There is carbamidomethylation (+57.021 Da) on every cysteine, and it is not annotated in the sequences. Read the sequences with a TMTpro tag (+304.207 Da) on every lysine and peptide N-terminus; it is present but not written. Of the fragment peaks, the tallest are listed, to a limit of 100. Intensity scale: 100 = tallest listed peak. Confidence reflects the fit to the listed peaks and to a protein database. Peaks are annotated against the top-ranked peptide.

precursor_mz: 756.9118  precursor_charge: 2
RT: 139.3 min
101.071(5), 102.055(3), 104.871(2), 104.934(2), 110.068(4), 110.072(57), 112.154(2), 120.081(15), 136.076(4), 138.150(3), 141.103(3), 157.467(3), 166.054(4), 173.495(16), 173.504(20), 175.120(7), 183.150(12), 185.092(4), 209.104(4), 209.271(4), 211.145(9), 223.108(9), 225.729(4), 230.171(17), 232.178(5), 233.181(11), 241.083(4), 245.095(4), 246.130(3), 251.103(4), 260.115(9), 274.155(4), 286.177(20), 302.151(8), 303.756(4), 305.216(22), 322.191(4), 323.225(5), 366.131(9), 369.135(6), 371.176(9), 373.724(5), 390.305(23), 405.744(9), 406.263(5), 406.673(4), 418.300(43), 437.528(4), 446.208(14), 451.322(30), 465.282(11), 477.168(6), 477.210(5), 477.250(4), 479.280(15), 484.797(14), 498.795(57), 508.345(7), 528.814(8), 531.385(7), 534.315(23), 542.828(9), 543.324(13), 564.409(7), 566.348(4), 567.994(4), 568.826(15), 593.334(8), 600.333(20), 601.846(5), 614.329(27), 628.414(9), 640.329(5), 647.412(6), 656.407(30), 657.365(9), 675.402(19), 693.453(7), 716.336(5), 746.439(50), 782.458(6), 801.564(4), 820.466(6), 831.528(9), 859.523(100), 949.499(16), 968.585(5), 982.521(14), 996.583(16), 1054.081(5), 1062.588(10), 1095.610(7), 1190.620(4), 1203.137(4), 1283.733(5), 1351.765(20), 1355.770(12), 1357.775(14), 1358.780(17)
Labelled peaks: {"286.18": "y3+ +PLG", "446.21": "y4+ +C", "418.30": "b1+ +I", "675.40": "b3+ +QE", "746.44": "b4+ +A", "859.52": "b5+ +L", "996.58": "b6+ +H", "498.80": "b6++", "534.32": "b7++ +A", "614.33": "b8++ +C", "390.31": "a1+", "647.41": "a3+", "831.53": "a5+", "968.59": "a6+", "322.19": "int. ALH", "369.14": "int. HAC", "371.18": "int. CPL", "101.07": "imm Q", "102.06": "imm E", "110.07": "imm H", "305.22": "intact tag"}
Rank 1: IQEALHACPLG
Confidence: firm, 98%
Also possible: n/a
Monoisotopic mass: 1511.8091 Da | Mass error: -0.0 ppm | Share of listed intensity explained: 44% | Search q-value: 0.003 | From protein: Ras association domain-containing protein 1 (Rassf1, Q99MK9) | Protein positions: 330-340 | Precursor neutral mass: 1511.809 Da | Residues the ladder does not order: Q2-E3, P9-G11

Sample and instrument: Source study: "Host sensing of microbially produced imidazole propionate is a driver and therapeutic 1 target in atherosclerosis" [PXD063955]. Sample organism: Mus musculus. Proteins were subjected to digestion with trypsin. Fragment spectra were generated by HCD and measured on Orbitrap Fusion.